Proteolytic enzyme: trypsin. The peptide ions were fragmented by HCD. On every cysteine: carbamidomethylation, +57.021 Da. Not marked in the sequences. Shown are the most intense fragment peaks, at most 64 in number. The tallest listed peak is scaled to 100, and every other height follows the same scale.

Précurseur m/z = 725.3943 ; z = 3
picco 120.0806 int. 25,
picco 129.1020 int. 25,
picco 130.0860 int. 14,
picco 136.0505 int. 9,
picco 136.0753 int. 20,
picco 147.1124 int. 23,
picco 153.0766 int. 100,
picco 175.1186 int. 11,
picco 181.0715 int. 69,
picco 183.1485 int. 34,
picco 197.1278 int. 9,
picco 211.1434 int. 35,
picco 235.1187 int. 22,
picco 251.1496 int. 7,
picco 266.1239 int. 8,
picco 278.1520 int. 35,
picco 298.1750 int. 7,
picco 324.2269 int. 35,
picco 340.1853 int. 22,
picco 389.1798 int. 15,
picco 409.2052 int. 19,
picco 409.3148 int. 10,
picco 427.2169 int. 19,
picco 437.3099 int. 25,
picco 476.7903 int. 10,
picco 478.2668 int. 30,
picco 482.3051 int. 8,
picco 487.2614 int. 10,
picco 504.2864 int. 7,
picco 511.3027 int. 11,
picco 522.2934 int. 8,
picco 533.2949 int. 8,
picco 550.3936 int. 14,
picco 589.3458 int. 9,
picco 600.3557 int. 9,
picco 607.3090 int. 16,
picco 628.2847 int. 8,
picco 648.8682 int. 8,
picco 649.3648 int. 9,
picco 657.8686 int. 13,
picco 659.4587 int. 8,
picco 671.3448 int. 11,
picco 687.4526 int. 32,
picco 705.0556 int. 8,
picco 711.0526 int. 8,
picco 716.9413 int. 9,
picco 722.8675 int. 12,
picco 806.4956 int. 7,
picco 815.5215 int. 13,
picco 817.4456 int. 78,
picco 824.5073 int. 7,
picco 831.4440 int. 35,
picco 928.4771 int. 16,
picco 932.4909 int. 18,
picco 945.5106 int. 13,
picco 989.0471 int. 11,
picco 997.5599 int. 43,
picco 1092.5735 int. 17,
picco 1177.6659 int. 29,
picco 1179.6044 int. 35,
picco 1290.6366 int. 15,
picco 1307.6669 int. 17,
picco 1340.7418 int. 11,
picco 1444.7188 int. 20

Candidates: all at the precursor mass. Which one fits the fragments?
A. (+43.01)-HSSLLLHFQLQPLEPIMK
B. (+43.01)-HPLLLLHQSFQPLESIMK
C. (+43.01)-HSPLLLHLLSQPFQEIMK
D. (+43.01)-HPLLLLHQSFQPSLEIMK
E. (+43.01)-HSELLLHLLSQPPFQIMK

B; (+43.01)-HPLLLLHQSFQPLESIMK.

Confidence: very high
Assignments: 120.0806 [imm(F)] | 129.1020 [y1-H2O] | 130.0860 [y1-NH3] | 147.1124 [y1] | 153.0766 [a1] | 181.0715 [b1] | 183.1485 [internal PL-CO] | 211.1434 [internal PL] | 251.1496 [internal LH] | 266.1239 [internal HQ] | 278.1520 [y2] | 324.2269 [internal PLL] | 340.1853 [internal PLE] | 427.2169 [internal PLES] | 437.3099 [internal PLLL] | 478.2668 [y4] | 504.2864 [b4] | 533.2949 [b9-NH3(2+)] | 550.3936 [internal PLLLL] | 607.3090 [y5] | 671.3448 [internal PLESIM] | 687.4526 [internal PLLLLH] | 722.8675 [y12(2+)] | 817.4456 [y7] | 928.4771 [y8-NH3] | 945.5106 [y8] | 989.0471 [y17-NH3(2+)] | 997.5599 [y17(2+)] | 1092.5735 [y9] | 1179.6044 [y10] | 1290.6366 [y11-NH3] | 1307.6669 [y11] | 1444.7188 [y12]